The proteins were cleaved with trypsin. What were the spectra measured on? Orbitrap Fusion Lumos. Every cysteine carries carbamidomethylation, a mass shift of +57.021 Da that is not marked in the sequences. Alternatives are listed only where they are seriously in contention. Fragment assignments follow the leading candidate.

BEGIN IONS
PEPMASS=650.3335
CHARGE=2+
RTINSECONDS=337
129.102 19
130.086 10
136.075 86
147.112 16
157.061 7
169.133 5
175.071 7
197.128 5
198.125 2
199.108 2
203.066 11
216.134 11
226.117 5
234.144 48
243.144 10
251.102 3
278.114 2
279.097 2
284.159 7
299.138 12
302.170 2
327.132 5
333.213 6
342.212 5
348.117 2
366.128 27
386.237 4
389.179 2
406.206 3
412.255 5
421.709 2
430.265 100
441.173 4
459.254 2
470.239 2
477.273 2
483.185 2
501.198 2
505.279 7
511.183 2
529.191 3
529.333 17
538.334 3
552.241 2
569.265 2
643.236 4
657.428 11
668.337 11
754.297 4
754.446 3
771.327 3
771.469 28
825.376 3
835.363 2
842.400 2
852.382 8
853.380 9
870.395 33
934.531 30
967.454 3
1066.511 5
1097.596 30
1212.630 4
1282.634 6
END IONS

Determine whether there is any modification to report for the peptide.
No modification to report.

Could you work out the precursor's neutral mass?
Taking the proton mass 1.00728 off the m/z and then multiplying by 2 gives 1298.652 Da.

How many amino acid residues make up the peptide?
11 residues in total.

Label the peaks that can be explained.
147.112,y(1)
234.144,y(2)
333.213,y(3)
430.265,y(4)
529.333,y(5)
657.428,y(6)
771.469,y(7)
386.237,y(7)^2
934.531,y(8)
1097.596,y(9)
1212.630,y(10)
203.066,b(2)
366.128,b(3)
529.191,b(4)
643.236,b(5)
771.327,b(6)
870.395,b(7)
967.454,b(8)
1066.511,b(9)
129.102,y(1)-H2O
130.086,y(1)-NH3
216.134,y(2)-H2O
412.255,y(4)-H2O
754.446,y(7)-NH3
459.254,y(8)-NH3^2
348.117,b(3)-H2O
511.183,b(4)-H2O
754.297,b(6)-NH3
852.382,b(7)-H2O
175.071,a(2)
501.198,a(4)
842.400,a(7)
169.133,int. VP-CO
197.128,int. VP
243.144,int. NK
251.102,int. DY-CO
278.114,int. YN
279.097,int. DY
284.159,int. PVS
299.138,int. YY-CO
327.132,int. YY
342.212,int. NKV
406.206,int. YNK
441.173,int. YYN
505.279,int. YNKV
136.075,imm(Y)
853.380,b(7)-H2O M+1

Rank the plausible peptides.
SDYYNKVPVSK (firm)

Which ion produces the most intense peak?
m/z 430.265: y(4), the last 4 residues (PVSK), charge 1+.

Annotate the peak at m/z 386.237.
Ion y(7)^2 is the peak at m/z 386.237: the last 7 residues (NKVPVSK), charge 2+.

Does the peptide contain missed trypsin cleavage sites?
missed=1; after K6.

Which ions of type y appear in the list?
y1, y2, y3, y4, y5, y6, y7, y8, y9 and y10.